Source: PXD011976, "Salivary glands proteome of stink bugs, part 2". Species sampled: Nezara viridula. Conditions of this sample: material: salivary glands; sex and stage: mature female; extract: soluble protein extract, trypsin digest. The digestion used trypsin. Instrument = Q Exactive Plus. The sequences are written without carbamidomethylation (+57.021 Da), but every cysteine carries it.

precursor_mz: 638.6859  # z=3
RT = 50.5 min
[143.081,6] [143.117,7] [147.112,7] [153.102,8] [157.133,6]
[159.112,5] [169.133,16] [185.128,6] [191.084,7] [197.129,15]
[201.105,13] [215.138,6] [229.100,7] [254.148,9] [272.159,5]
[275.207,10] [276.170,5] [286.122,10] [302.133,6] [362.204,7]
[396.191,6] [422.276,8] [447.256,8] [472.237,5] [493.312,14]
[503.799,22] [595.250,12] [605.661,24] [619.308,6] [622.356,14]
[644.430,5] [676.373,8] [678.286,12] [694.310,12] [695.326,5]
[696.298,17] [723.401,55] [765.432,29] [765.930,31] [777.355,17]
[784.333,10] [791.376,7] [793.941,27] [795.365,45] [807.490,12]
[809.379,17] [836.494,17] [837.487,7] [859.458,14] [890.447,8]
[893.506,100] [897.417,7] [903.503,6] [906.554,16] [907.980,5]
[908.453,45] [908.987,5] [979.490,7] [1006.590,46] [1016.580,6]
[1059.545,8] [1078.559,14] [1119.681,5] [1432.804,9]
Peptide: VPMGPPDTILGITEAFKK (prob. 99%)
Modifications: none
Formula: C88H144N20O25S
Theoretical neutral mass: 1913.0332 Da
Intensity explained: 75%
Species: Nezara viridula
Order not shown by the fragments: P6-T8
Peaks accounted for: 147.112 -> y1 +K, 275.207 -> y2 +K, 422.276 -> y3 +F, 493.312 -> y4 +A, 622.356 -> y5 +E, 723.401 -> y6 +T, 362.204 -> y6++, 836.494 -> y7 +I, 893.506 -> y8 +G, 447.256 -> y8++, 1006.590 -> y9 +L, 503.799 -> y9++, 1119.681 -> y10 +I, 1432.804 -> y13 +PDT, 765.432 -> y14++ +P, 793.941 -> y15++ +G, 859.458 -> y16++ +M, 907.980 -> y17++ +P, 605.661 -> y17+++, 197.129 -> b2 +VP, 795.365 -> b8, 908.453 -> b9 +I, 1078.559 -> b11 +LG, 777.355 -> b8-H2O, 890.447 -> b9-H2O, 169.133 -> a2, 201.105 -> int. PM-CO, 215.138 -> int. TI, 229.100 -> int. PM, 254.148 -> int. GIT-H2O, 272.159 -> int. GIT, 276.170 -> int. FK, 286.122 -> int. PMG, 302.133 -> int. TEA, 595.250 -> int. PMGPPD, 765.930 -> y14++ isotope